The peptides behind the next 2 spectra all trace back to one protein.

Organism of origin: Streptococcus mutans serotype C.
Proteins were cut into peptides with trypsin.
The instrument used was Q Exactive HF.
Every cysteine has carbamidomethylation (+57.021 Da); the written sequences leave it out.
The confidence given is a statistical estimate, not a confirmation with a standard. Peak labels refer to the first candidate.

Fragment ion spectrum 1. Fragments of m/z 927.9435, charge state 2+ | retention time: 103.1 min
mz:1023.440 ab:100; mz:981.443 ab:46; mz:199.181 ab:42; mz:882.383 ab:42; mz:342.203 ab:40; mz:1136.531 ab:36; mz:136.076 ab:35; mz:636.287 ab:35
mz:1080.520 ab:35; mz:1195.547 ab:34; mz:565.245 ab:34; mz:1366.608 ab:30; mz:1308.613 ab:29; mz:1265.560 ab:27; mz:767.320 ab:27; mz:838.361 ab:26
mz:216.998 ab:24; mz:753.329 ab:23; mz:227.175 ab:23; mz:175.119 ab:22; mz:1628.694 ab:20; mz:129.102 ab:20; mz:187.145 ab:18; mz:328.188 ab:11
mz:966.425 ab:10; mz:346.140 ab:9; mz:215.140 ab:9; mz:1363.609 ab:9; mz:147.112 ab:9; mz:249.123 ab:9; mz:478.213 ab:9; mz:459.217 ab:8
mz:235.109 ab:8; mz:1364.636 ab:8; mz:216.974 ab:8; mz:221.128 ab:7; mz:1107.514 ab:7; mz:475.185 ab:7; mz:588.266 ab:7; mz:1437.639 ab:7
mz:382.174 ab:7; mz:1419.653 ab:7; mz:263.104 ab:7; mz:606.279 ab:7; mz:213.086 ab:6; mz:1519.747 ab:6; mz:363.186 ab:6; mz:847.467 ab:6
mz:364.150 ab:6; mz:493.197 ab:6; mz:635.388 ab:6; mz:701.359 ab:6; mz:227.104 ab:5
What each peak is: 129.102 (y1-H2O) | 147.112 (y1) | 199.181 (a2) | 221.128 (internal-FT-CO) | 227.175 (b2) | 235.109 (internal-DF-CO) | 249.123 (internal-FT) | 263.104 (internal-DF) | 342.203 (b3) | 346.140 (internal-DFT-H2O) | 363.186 (y3) | 364.150 (internal-DFT) | 478.213 (y4) | 565.245 (y5) | 636.287 (y6) | 701.359 (b6-H2O) | 767.320 (y7) | 838.361 (y8) | 966.425 (y9) | 1023.440 (y10) | 1136.531 (y11) | 1265.560 (y12) | 1366.608 (y13) | 1628.694 (y15)
Peptide: ILDFTELGQAMASDSEK
Est. probability: 99%

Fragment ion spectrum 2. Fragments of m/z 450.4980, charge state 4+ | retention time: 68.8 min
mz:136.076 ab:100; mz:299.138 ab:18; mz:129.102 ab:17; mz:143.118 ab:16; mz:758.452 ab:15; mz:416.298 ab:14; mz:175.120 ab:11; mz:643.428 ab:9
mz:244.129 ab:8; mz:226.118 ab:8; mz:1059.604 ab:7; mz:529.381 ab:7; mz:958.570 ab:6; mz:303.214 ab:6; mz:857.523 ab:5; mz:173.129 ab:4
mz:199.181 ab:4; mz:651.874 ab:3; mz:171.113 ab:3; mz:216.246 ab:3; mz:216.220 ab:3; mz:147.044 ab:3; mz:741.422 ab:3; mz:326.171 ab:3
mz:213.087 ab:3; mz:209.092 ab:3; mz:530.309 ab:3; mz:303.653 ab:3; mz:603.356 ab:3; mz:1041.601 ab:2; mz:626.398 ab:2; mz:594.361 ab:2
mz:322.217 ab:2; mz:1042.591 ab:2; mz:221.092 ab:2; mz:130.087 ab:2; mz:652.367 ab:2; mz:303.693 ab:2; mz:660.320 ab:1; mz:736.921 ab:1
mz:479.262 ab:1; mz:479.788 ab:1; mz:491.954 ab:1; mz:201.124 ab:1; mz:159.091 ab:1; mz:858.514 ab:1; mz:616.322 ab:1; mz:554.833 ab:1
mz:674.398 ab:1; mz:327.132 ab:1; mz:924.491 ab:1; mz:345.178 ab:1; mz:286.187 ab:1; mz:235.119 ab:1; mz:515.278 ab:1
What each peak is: 136.076 (imm. Y) | 143.118 (internal-GI-CO) | 171.113 (internal-GI) | 173.129 (internal-TV-CO) | 175.120 (y1) | 201.124 (internal-TV) | 221.092 (internal-YG) | 244.129 (internal-DK) | 286.187 (y2-NH3) | 299.138 (a2) | 303.214 (y2) | 322.217 (y5(2+)) | 327.132 (b2) | 345.178 (internal-DKT) | 416.298 (y3) | 479.788 (y8(2+)) | 529.381 (y4) | 530.309 (y9(2+)) | 594.361 (y10(2+)) | 626.398 (y5-NH3) | 643.428 (y5) | 651.874 (y11(2+)) | 736.921 (y13(2+)) | 741.422 (y6-NH3) | 758.452 (y6) | 857.523 (y7) | 958.570 (y8) | 1041.601 (y9-H2O) | 1042.591 (y9-NH3) | 1059.604 (y9)
Peptide: YYGIDKTTVDNLLKR
Est. probability: 99%

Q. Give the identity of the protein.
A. ABC transporter ATP-binding protein (IGS65_006010, A0AAX1K0F5).

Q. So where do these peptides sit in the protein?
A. YYGIDKTTVDNLLKR (105-119), ILDFTELGQAMASDSEK (240-256).

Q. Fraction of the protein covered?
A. 32 of 281 amino acid residues (11%).